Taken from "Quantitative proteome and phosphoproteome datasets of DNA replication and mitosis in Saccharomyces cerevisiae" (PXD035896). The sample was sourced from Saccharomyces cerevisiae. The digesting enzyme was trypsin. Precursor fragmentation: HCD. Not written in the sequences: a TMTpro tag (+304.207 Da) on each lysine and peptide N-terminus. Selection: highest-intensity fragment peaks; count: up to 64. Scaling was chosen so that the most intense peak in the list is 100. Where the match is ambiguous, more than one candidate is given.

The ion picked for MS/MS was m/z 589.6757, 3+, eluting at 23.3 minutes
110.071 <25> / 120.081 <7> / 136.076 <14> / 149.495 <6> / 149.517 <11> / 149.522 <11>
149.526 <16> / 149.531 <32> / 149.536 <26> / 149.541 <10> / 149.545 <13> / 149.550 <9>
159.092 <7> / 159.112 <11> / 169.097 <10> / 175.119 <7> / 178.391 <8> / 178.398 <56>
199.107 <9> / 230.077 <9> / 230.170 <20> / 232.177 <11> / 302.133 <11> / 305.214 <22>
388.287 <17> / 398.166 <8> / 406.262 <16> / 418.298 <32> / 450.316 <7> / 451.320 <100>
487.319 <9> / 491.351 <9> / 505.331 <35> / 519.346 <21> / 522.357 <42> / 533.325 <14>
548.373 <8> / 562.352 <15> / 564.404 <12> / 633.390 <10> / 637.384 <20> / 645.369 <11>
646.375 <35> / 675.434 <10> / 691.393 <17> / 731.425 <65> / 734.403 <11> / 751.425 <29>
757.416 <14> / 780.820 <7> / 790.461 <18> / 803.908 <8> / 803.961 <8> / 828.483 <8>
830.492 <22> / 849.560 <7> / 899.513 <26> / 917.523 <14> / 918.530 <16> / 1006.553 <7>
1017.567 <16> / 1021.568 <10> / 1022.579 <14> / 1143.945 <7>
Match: ISPEVSVNDAK
Confidence: almost certain
Alternative assignments: none in contention
PTMs: only the fixed ones
Molecular formula: C65[13C]14H133N15[15N]4O25
Mass error: -1.0 ppm
Matched intensity: 40%
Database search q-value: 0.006
Neutral mass: 1766.005 Da
Order not fixed by the main ion series: P3-E4
Ion assignments:
m/z 305.214: intact tag
m/z 418.298: b_1
m/z 451.320: y_1
m/z 487.319: b_2-H2O
m/z 505.331: b_2
m/z 522.357: y_2
m/z 637.384: y_3
m/z 731.425: b_4
m/z 734.403: y_4-NH3
m/z 751.425: y_4
m/z 830.492: b_5
m/z 899.513: b_6-H2O
m/z 917.523: b_6
m/z 918.530: b_6 M+1